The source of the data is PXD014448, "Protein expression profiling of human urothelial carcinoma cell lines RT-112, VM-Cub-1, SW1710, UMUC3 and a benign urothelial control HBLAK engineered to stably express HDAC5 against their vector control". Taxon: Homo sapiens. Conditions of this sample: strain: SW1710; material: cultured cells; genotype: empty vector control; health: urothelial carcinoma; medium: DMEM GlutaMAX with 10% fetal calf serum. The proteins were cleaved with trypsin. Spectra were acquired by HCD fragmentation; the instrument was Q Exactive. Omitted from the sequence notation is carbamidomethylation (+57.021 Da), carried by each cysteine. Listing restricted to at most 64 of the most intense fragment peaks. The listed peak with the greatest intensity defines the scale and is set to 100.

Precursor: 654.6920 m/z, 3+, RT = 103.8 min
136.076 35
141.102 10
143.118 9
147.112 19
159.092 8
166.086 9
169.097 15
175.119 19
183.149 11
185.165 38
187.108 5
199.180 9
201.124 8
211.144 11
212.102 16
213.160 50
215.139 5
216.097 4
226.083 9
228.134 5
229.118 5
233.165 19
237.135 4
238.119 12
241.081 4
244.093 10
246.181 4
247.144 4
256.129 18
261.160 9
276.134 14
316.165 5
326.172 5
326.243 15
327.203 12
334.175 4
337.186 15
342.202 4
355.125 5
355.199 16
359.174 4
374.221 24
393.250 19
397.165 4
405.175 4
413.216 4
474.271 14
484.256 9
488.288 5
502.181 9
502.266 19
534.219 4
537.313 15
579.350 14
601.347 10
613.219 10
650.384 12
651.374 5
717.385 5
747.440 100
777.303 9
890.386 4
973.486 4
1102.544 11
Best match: VLIFQEENEIPASVFVK
ID confidence: confident, 99%
Next best: n/a
Mods: none; Elemental formula: C92H144N20O27; Error: +1.6 ppm; Share of listed intensity explained: 50%
Peak identities: 747.440 y7, 213.160 b2, 185.165 a2, 374.221 y7(2+), 393.250 y3, 502.266 internal PASVF, 147.112 y1, 256.129 internal PAS, 355.199 internal PASV, 326.243 b3, 579.350 y5, 650.384 y6, 238.119 internal PAS-H2O, 1102.544 b9, 502.181 internal EENE, 316.165 internal SVF-H2O, 405.175 internal FQE, 246.181 y2, 534.219 internal FQEE, 334.175 internal SVF